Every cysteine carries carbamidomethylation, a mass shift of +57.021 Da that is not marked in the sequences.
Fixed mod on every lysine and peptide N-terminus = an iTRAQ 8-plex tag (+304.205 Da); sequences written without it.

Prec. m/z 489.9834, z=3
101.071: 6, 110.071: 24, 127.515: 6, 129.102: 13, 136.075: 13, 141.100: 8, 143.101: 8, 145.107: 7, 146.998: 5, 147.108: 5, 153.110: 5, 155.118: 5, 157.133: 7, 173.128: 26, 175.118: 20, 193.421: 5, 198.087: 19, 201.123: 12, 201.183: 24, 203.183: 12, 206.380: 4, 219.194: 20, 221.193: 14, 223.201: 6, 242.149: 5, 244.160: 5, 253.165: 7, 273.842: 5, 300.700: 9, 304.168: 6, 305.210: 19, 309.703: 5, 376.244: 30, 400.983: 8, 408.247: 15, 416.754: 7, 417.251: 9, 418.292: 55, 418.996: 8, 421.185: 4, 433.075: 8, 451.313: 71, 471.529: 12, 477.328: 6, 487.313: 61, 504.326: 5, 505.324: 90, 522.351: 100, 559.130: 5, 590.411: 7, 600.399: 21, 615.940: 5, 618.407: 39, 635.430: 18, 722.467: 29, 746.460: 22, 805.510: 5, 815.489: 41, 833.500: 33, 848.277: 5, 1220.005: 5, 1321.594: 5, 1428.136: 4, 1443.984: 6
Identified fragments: 522.351 -> y2; 505.324 -> b2; 451.313 -> y1; 487.313 -> b2-H2O; 418.292 -> b1; 815.489 -> b5-H2O; 618.407 -> b3; 833.500 -> b5; 722.467 -> y4; 173.128 -> internal-SL-CO; 746.460 -> b4; 600.399 -> b3-H2O; 305.210 -> tag ion; 635.430 -> y3; 201.123 -> internal-SL; 417.251 -> y5-NH3++; 590.411 -> a3; 416.754 -> y5-H2O++; 253.165 -> y2-NH3++; 477.328 -> a2; 101.071 -> imm Q; 242.149 -> internal-LQ; 309.703 -> y3-NH3++; 805.510 -> a5
Ranking:
* LSLQSLAK [99%]
Modifications: only the fixed ones
Calculated monoisotopic mass: 1466.9282 Da
Error: +0.1 ppm
Intensity explained: 65%

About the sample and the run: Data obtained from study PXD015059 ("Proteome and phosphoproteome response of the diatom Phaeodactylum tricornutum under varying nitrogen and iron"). The sample under study is from Phaeodactylum tricornutum. Instrument for these spectra: LTQ Orbitrap Velos.